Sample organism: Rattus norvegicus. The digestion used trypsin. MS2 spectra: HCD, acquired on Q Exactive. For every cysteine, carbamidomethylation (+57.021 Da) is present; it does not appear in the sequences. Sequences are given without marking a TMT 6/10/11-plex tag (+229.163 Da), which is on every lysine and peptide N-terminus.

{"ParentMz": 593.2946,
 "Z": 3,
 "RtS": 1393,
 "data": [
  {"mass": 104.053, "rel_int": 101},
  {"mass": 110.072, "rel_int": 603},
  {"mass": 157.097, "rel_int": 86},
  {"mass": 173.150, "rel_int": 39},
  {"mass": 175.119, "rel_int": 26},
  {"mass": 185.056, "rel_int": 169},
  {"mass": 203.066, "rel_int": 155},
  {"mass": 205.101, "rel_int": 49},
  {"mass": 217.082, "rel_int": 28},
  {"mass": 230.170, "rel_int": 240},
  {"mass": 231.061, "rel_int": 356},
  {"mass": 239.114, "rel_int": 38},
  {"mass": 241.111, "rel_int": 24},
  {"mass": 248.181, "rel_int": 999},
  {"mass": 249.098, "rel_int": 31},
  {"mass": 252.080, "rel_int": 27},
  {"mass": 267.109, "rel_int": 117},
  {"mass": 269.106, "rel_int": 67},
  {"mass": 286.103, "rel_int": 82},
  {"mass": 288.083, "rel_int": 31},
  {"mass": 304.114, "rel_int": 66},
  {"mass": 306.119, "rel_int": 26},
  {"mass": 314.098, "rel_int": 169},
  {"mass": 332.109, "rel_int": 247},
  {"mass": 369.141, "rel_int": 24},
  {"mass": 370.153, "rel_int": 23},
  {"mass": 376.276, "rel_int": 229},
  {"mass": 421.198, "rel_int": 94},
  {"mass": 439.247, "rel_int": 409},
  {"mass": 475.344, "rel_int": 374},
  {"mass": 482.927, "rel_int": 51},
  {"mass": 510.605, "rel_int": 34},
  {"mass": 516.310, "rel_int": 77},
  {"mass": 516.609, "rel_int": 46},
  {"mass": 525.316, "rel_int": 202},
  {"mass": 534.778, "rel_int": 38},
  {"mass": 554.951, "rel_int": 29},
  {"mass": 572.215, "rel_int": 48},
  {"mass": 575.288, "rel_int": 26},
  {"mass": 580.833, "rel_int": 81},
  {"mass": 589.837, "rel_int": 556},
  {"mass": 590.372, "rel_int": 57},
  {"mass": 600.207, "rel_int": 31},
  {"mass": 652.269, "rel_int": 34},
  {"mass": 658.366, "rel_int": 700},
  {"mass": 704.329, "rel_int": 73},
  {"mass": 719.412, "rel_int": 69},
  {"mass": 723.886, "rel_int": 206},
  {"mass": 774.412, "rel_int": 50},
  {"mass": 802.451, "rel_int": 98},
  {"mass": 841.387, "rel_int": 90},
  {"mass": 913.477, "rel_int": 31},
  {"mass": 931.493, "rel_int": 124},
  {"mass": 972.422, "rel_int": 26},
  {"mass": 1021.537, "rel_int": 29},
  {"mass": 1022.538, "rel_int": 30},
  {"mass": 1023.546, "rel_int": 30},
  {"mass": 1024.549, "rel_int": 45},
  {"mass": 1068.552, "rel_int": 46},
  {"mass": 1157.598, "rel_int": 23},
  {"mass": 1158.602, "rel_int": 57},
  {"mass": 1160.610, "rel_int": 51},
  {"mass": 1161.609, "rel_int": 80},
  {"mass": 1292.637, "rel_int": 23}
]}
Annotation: 376.276: y1 +K, 475.344: y2 +V, 590.372: y3 +D, 719.412: y4 +E, 652.269: b9++, 802.451: y5-H2O, 931.493: y6-H2O, 1068.552: y7-H2O, 534.778: y7-H2O++, 370.153: int. TMH, 104.053: immonium M, 110.072: immonium H, 230.170: cleaved tag
Best candidate: DDTMHETEDVK [0.90]
Modified residues: only the fixed ones | Calculated mass: 1776.8606 Da | Precursor mass error: +0.8 ppm | Matched intensity: 25% | Bonds covered: 4 of 10 | Observed mass: 1776.862 Da | Order taken from the database: D1-T7